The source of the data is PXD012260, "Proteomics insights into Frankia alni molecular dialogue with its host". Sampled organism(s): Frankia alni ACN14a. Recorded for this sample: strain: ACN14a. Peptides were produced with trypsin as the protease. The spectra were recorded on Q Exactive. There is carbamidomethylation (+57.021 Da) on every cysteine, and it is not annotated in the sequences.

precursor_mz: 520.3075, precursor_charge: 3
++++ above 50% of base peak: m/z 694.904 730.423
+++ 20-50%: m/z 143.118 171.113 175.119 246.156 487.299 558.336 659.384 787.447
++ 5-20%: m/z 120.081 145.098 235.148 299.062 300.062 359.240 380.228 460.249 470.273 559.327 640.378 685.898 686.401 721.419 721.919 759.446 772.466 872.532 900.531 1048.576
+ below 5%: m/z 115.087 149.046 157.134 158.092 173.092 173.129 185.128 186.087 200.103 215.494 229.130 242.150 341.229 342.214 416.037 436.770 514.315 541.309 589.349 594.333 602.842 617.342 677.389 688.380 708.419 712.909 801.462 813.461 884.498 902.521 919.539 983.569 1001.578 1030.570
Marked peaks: immonium F = 120.081, a2 = 143.118, int(TA-CO) = 145.098, int(AL-CO) = 157.134, y1-NH3 = 158.092, b2 = 171.113, int(TA) = 173.092, y1 = 175.119, int(AL) = 185.128, int(AQ) = 200.103, y2-NH3 = 229.130, b3 = 242.150, y2 = 246.156, y3-H2O = 341.229, y3-NH3 = 342.214, y3 = 359.240, y4-NH3 = 470.273, y4 = 487.299, y5-NH3 = 541.309, y5 = 558.336, y10-NH3 2+ = 594.333, y10 2+ = 602.842, b6 = 640.378, y6 = 659.384, y12-H2O 2+ = 685.898, y12-H2O 2+ isotope = 686.401, y12 2+ = 694.904, y13-H2O 2+ = 721.419, y13-H2O 2+ isotope = 721.919, y13 2+ = 730.423, a7 = 759.446, y7 = 772.466, b7 = 787.447, a8 = 872.532, b8 = 900.531, y8 = 919.539, b9-H2O = 983.569, b9 = 1001.578, y9-H2O = 1030.570, y9 = 1048.576
Peptide call: VAALREFLTAQIAR (prob. 0.99)
Mods: none | Precursor mass error: +1.0 ppm | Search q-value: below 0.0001 | Measured neutral mass: 1557.901 Da | Stretches of unproven order: none